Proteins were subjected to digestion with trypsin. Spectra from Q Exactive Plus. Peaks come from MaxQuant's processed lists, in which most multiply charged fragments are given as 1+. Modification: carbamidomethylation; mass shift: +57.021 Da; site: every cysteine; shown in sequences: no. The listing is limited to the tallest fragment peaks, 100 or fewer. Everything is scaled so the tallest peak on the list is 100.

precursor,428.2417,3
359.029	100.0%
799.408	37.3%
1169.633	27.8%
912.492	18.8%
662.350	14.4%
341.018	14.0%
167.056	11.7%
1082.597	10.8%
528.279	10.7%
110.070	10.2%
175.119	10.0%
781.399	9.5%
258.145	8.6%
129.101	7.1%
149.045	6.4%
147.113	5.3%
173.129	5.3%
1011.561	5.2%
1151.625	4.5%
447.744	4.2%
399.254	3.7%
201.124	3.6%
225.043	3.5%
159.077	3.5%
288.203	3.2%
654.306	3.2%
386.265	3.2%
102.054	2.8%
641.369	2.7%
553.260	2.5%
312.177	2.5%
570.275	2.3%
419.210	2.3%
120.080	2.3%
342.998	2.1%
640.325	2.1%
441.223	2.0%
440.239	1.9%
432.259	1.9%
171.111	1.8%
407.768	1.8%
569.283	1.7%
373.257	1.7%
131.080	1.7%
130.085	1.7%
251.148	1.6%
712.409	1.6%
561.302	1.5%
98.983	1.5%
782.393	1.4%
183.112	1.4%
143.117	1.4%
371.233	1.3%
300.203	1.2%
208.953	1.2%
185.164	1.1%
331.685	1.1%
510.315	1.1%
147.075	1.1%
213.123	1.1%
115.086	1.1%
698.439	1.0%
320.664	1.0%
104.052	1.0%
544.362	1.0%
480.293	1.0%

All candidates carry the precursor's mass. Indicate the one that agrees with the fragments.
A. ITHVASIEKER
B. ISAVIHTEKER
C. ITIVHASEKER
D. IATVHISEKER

It's B: ISAVIHTEKER. Matched b and y fragment ions: 4 for A, 11 for B, 4 for C and 4 for D.

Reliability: almost certain, 99%
Peak assignments:
mz,ion
175.119,y1+
432.259,y3+
561.302,y4+
662.350,y5+
799.408,y6+
912.492,y7+
1011.561,y8+
1082.597,y9+
1169.633,y10+
201.124,b2+
371.233,b4+
781.399,y6-H2O+
447.744,y7-H2O++
1151.625,y10-H2O+
183.112,b2-H2O+
173.129,a2+
143.117,internal AV-CO
159.077,internal SA
171.111,internal AV
258.145,internal EK
102.054,Imm-E
110.070,Imm-H